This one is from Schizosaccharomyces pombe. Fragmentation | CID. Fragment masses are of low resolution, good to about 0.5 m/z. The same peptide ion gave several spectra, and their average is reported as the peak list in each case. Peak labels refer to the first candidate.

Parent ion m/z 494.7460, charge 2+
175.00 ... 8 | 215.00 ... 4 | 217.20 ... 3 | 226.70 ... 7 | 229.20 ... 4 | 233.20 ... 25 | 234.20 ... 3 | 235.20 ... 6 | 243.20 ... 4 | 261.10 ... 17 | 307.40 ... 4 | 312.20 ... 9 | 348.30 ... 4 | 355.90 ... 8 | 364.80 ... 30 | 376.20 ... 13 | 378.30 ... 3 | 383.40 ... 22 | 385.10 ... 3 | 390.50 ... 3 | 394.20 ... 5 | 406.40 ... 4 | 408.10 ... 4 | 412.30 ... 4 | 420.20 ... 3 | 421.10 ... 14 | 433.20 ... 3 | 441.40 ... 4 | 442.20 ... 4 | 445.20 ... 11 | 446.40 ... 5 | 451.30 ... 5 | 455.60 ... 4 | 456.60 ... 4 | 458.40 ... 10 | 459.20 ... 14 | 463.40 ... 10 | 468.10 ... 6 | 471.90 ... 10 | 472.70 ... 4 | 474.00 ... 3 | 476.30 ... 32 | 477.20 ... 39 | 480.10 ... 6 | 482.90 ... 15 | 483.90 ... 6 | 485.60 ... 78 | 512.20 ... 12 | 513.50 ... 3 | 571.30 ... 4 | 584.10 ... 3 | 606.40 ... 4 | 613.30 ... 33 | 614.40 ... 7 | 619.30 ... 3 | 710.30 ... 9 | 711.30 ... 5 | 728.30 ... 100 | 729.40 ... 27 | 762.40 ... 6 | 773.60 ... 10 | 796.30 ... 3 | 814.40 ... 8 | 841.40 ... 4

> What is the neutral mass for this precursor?
From (m/z − 1.00728) × 2 we get 987.477 Da.

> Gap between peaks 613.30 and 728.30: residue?
The spacing comes out at 115.00. That corresponds to aspartate (D), residue mass 115.03.

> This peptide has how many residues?
8 residues in total.

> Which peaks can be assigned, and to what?
175.00,y1
312.20,y2
512.20,y4
613.30,y5
728.30,y6
364.80,y6²⁺
841.40,y7
421.10,y7²⁺
261.10,b2
376.20,b3
477.20,b4
606.40,b5
814.40,b7
710.30,y6-H2O
243.20,b2-H2O
459.20,b4-H2O
796.30,b7-H2O
233.20,a2
485.60,parent-H2O²⁺
614.40,y5 isotope
729.40,y6 isotope

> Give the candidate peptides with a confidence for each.
FLDTEAHR [near certain, 99%]

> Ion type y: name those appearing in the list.
y1, y2, y4, y5, y6 and y7.